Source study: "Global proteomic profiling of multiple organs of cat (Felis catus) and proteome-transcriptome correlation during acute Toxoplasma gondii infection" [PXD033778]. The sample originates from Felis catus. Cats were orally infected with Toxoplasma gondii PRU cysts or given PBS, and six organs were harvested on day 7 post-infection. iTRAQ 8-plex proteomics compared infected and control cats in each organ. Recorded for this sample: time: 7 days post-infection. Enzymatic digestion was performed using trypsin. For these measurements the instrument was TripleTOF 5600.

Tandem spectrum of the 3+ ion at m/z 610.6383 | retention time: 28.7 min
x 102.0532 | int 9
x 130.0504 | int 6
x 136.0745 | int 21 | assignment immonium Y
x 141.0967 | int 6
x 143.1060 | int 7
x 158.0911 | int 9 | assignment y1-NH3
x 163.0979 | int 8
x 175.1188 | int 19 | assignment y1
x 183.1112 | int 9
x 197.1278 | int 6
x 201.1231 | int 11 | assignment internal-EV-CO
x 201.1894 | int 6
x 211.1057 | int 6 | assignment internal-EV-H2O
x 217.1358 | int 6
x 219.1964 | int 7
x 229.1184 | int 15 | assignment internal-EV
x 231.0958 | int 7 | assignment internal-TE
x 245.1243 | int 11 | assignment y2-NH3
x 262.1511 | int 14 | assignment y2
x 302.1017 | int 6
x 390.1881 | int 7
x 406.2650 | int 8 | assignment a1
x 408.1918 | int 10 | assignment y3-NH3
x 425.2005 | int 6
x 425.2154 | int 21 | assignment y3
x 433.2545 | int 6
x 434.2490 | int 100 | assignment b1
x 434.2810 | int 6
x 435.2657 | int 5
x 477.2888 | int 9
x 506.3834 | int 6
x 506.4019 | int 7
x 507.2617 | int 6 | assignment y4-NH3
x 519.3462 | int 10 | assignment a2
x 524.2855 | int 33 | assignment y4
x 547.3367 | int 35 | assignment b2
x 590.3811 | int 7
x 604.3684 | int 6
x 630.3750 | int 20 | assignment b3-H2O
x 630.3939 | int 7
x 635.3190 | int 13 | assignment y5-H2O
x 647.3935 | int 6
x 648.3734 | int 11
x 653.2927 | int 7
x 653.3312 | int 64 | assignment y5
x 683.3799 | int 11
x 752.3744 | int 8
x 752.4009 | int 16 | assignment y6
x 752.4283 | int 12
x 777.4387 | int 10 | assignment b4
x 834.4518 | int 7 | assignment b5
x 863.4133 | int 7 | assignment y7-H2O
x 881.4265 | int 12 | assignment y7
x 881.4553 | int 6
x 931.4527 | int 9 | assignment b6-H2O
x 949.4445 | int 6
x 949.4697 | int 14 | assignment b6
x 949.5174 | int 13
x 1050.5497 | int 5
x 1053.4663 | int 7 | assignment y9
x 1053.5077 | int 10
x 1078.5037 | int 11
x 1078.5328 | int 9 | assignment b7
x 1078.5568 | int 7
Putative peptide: [iTRAQ8plex]-EITEGDEVEVYSR (very high, 99%)
Monoisotopic mass: 1828.8997 Da
Error: -3.6 ppm
Matched intensity: 67%
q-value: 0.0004
Protein match: Agenet-like domain-containing protein (FXR2, A0ABI7YEA2)
Species: Felis catus
Measured neutral mass: 1828.893 Da
Order not fixed by the main ion series: T3-E4